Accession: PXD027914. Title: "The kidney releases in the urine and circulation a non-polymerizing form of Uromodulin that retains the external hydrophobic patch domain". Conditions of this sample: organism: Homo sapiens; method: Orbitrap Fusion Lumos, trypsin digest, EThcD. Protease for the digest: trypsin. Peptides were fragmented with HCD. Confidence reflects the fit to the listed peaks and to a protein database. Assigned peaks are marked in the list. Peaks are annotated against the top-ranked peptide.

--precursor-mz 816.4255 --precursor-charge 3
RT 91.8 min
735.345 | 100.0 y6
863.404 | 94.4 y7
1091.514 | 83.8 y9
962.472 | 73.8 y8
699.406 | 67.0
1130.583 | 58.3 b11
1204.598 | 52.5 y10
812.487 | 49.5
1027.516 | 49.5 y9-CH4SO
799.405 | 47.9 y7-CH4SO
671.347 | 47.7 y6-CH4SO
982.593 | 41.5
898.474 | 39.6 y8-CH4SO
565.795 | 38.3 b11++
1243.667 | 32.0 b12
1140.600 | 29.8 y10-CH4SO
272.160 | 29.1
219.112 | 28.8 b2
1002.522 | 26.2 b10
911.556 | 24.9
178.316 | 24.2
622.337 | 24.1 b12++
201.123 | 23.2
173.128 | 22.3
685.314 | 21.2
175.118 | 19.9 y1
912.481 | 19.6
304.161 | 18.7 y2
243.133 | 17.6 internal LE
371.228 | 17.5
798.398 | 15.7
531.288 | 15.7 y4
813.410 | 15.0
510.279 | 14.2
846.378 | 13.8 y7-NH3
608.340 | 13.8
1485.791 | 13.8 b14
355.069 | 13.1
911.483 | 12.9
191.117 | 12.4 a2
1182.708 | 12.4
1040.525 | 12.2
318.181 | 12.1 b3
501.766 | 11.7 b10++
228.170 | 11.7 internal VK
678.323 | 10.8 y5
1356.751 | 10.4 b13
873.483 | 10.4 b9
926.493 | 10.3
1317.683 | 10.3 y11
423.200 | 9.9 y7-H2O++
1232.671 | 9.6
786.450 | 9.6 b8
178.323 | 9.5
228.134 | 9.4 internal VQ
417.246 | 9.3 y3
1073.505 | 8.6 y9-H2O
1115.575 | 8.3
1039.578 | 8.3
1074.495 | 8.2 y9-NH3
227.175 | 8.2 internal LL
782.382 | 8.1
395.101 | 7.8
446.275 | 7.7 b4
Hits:
  FAVKPGVSSEQLLEVQGM(ox)NLER - very high
Mods: oxidation on M18
Formula: C106H175N29O35S
Precursor error: +0.8 ppm
Matched intensity: 68%
Cleavages seen: 17 of 21
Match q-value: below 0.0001
Stretches of unproven order: F1-A2, P5-S8